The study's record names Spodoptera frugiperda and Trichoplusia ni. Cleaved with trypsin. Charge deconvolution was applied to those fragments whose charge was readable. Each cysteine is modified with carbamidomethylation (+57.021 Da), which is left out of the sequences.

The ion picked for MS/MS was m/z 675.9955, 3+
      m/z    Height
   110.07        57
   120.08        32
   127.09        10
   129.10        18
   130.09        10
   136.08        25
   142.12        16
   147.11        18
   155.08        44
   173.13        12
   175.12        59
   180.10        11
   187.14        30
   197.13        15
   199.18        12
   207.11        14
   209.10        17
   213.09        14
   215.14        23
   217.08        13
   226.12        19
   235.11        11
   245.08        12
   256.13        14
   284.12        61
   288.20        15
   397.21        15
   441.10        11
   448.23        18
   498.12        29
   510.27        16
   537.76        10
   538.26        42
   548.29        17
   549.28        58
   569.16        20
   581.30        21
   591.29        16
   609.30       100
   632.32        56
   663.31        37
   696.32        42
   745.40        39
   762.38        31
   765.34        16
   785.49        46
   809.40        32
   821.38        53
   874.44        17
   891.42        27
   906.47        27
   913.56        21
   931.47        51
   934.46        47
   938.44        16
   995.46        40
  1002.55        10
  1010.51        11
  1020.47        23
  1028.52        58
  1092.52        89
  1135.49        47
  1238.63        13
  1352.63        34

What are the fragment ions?
y1 +R at 175.12 | y2 +L at 288.20 | y3 +C at 448.23 | y4 +T at 549.28 | y5 +M(+15.99) at 696.32 | y6 +L at 809.40 | y7 +E at 938.44 | y8 +G at 995.46 | y9 +P at 1092.52 | b5 at 538.26 | b6 +A at 609.30 | b8 +PD at 821.38 | b9 +L at 934.46 | y5-CH4SO at 632.32 | y6-CH4SO at 745.40 | y7-CH4SO at 874.44 | y8-CH4SO at 931.47 | y9-CH4SO at 1028.52 | y9-H2O++ at 537.76 | b6-H2O at 591.29 | a5 at 510.27 | a6 at 581.30 | a9 at 906.47 | internal-APD at 284.12 | internal-APDL at 397.21 | imm(H) at 110.07

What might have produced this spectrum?
ASLEHAPDLPGELM(+15.99)TCLR, 0.99

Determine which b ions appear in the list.
b5, b6, b8 and b9.